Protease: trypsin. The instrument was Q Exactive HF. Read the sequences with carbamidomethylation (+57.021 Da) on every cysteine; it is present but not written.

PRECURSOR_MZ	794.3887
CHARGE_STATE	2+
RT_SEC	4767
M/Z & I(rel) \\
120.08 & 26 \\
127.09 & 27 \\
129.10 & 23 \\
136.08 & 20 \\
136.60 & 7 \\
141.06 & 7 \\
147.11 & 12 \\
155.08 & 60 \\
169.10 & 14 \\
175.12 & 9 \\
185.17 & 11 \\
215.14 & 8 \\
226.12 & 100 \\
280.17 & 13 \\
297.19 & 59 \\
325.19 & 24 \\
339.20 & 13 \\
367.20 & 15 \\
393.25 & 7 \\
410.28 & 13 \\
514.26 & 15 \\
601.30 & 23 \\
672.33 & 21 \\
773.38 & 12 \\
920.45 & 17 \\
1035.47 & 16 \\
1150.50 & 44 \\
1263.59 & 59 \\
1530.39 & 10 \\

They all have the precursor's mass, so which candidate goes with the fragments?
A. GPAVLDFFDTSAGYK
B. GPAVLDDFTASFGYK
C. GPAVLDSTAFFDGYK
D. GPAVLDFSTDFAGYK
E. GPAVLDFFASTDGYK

B
Ion types: b and y; matched: 8 for A, 13 for B, 8 for C, 8 for D and 8 for E.

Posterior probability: 0.99
Labelled peaks: 120.08 = imm F; 127.09 = a2; 129.10 = y1-H2O; 136.08 = imm Y; 147.11 = y1; 155.08 = b2; 169.10 = internal-PA; 226.12 = b3; 297.19 = a4; 325.19 = b4; 367.20 = y3; 514.26 = y4; 601.30 = y5; 672.33 = y6; 773.38 = y7; 920.45 = y8; 1035.47 = y9; 1150.50 = y10; 1263.59 = y11